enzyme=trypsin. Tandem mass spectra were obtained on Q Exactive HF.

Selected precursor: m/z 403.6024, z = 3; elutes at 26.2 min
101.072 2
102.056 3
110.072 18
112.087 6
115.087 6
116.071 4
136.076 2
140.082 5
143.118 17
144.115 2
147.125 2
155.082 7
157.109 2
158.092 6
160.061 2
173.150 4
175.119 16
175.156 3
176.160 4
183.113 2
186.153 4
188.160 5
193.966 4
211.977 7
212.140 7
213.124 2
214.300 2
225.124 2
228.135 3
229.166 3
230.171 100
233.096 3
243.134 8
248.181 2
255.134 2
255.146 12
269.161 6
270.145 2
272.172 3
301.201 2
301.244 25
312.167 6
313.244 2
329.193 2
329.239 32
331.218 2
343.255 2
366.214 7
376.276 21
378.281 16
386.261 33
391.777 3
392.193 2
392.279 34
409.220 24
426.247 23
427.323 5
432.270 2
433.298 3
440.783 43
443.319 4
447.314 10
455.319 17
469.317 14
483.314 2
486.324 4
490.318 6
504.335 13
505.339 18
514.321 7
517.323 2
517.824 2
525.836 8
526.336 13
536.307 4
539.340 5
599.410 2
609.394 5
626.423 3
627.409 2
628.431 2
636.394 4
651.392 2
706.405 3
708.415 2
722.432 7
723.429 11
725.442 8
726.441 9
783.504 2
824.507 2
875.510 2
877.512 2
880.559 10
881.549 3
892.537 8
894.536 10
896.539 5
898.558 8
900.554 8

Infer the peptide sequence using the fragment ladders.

Precursor neutral mass is 1207.785 Da (m/z 403.6024, charge state 3+).

Start at 19.018 (water plus a proton) and follow the y series from the C-terminus:
y1 175.119: +156.101 = R
y2 272.172: +97.053 = P
y3 329.193: +57.021 = G
y4 426.247: +97.054 = P
y5 783.504: +357.257 = K(+229.16)
y6 880.559: +97.055 = P
From the final y ion to the full peptide (MH+): 328.23 = V with the terminal +229.16

With a calculated mass of 1207.781 Da, (+229.16)-VPK(+229.16)PGPR is the matched peptide.

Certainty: 99%
Fragment assignments: intact tag (230.171), y6(2+) (440.783), b3(2+) (392.279), b1 (329.239), a1 (301.244), y4-NH3 (409.220), y4 (426.247), y1 (175.119), b5(2+) (469.317), y2-NH3 (255.146), y6 (880.559), immonium R-NH3 (112.087), y3-NH3 (312.167), y1-NH3 (158.092), int PK(+229.16)PG (609.394), y2 (272.172), y3 (329.193), y6-NH3(2+) (432.270), y1-H2O (157.109), y5 (783.504)